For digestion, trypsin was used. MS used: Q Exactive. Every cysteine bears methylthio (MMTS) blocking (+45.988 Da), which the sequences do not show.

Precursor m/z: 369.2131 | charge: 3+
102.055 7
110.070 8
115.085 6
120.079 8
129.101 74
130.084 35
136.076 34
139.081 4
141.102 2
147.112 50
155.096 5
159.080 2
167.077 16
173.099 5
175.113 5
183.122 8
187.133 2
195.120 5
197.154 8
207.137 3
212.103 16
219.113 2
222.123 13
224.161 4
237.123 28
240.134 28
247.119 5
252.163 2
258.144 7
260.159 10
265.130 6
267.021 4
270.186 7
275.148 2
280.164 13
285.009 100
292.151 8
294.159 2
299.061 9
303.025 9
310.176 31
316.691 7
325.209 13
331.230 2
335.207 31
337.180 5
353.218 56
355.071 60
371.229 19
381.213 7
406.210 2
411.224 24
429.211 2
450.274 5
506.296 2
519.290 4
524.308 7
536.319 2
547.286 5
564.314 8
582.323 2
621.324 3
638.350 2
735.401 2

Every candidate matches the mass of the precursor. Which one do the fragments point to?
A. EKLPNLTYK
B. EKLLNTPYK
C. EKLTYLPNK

A, that is, EKLPNLTYK. How many b and y ions match? 9 for A, 5 for B and 4 for C.

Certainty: almost certain, 99%
Ion assignments: 129.101: y1-H2O+; 353.218: b3-H2O+; 147.112: y1+; 130.084: y1-NH3+; 136.076: immonium Y; 310.176: y2+; 240.134: b2-H2O+; 411.224: y3+; 371.229: b3+; 564.314: b5-H2O+; 258.144: b2+; 102.055: a1+; 524.308: y4+; 450.274: b4-H2O+; 621.324: y5-NH3+; 638.350: y5+; 582.323: b5+; 506.296: y4-H2O+; 735.401: y6+